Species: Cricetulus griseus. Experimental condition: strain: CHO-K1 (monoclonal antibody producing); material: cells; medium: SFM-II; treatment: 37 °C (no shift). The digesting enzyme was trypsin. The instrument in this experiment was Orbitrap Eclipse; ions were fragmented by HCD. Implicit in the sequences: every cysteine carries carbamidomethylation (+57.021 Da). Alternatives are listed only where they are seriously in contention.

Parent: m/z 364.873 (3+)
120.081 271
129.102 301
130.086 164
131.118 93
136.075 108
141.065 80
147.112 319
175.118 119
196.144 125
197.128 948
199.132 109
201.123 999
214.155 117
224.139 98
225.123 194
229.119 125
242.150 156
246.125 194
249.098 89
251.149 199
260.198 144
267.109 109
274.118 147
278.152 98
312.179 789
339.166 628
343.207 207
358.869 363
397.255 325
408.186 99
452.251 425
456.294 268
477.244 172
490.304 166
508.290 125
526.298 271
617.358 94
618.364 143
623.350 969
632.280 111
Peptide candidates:
#1 QLDLPEHLK, very strong
Mods: none
Formula: C49H81N13O15
Matched intensity: 69%
Bond coverage: 6 of 8
Protein: Riboflavin kinase (Rfk, A0A8C2LZT1)
Stretches of unproven order: Q1-L2, D3-L4
Peak assignments: y1-H2O+ = 129.10, y1-NH3+ = 130.09, y1+ = 147.11, y3++ = 199.13, LD-CO internal = 201.12, a2+ = 214.16, b2-H2O+ = 224.14, b2-NH3+ = 225.12, LD internal = 229.12, b2+ = 242.15, EH-H2O internal = 249.10, HL internal = 251.15, y2+ = 260.20, EH internal = 267.11, y5++ = 312.18, b3-H2O+ = 339.17, p-H2O+++ = 358.87, y3+ = 397.26, b4-H2O+ = 452.25, LPEH internal = 477.24, y4-H2O+ = 508.29, y4+ = 526.30, y5+ = 623.35